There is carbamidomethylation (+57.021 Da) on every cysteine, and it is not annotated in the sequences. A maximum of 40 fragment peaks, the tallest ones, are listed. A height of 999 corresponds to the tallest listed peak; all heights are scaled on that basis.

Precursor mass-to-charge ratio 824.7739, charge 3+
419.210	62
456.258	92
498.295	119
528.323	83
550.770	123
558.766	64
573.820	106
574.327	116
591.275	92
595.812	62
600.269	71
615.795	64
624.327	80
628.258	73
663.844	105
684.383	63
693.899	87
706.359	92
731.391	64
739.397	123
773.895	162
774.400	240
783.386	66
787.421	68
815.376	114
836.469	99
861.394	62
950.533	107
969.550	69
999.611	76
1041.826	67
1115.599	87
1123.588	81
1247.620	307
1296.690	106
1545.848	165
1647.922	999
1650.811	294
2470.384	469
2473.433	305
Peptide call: LIGDAAKNQVAMNPVNTVFDAKR (confidence 60%)
Observed mass: 2471.300 Da
Annotated peaks: {"b9²⁺": 456.258, "y10²⁺": 573.820, "y10²⁺+i": 574.327, "b13²⁺": 663.844, "y7": 836.469, "y21²⁺": 1123.588}

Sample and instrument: The sample under study is from Arabidopsis thaliana. The sample: material: seedlings; time: 10 days; extract: anti-GFP immunoprecipitation. The peptides result from digestion with trypsin. Acquired on timsTOF Pro with CID.